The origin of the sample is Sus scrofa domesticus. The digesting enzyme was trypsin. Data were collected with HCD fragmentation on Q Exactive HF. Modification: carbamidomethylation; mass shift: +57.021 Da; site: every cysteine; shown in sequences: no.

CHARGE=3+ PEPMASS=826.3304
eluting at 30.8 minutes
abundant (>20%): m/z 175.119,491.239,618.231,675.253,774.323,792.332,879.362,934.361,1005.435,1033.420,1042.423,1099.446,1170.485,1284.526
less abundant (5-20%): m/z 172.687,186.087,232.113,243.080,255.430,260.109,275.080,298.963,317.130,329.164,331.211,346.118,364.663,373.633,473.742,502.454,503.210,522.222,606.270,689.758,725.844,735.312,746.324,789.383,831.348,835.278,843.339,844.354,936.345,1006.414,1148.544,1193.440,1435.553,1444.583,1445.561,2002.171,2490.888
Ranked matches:
#1 GRCEN[+0.9840]GVCVCNAGYSGEDCGVR [0.98]
PTMs: deamidation on N5
Theoretical neutral mass: 2475.9624 Da
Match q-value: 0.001
Measured neutral mass: 2475.969 Da
Order not fixed by the main ion series: G1-E4, G20-V21
Matched peaks: y10 (1099.446), y8 (879.362), y7 (792.332), y4 (491.239), b5 (618.231), y9 (1042.423), b9 (1033.420), b7 (774.323), b8 (934.361), y11 (1170.485), y1 (175.119), y12 (1284.526), b6 (675.253), CNA internal (346.118), b15^2 (843.339), a7 (746.324), VC-28 internal (232.113), b12^2 (689.758), y5 (606.270), b10 (1193.440), b13 (1435.553), y13 (1444.583), b17^2 (936.345), b4 (503.210), y6 (735.312), NA internal (186.087), y3 (331.211), GVC internal (317.130), VC internal (260.109), CN internal (275.080)